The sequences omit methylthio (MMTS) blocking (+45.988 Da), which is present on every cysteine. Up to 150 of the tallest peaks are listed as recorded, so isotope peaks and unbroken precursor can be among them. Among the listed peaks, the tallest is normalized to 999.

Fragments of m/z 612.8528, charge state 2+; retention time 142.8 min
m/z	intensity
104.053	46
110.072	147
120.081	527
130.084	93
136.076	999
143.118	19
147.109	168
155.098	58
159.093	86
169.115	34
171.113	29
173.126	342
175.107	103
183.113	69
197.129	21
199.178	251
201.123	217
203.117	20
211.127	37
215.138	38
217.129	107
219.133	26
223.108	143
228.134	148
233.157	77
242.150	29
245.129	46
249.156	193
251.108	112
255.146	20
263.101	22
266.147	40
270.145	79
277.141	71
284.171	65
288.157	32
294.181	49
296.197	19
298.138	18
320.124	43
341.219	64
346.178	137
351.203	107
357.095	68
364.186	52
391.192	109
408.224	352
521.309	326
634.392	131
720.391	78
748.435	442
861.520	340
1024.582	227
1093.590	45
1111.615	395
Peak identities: y2 at 294.181; y3 at 351.203; y4 at 408.224; y5 at 521.309; y6 at 634.392; y7 at 748.435; y8 at 861.520; y9 at 1024.582; y10 at 1111.615; b2 at 201.123; b3 at 364.186; y1-NH3 at 130.084; b2-H2O at 183.113; b3-H2O at 346.178; a2 at 173.126; internal LG-CO at 143.118; internal LG at 171.113; internal LN at 228.134; internal LNI at 341.219; immonium F at 120.081; immonium Y at 136.076
Putative peptide: ISYLNILGGFK (confidence 0.99)
Modifications: none
Theoretical neutral mass: 1223.6914 Da
Precursor mass error: -0.3 ppm
Explained intensity: 67%
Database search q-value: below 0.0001
Source protein: Galectin (LGALS2, A0A8V0YUQ3)
Position in protein: 178-188
Neutral mass: 1223.691 Da
Order not shown by the fragments: F10-K11

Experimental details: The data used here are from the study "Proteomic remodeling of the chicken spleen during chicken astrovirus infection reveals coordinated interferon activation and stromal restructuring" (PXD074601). Organism(s): Gallus gallus. Recorded for this sample: strain: specific-pathogen-free White Leghorn; material: spleen; time: 4 days post-infection. Proteins were subjected to digestion with trypsin. The instrument was Q Exactive.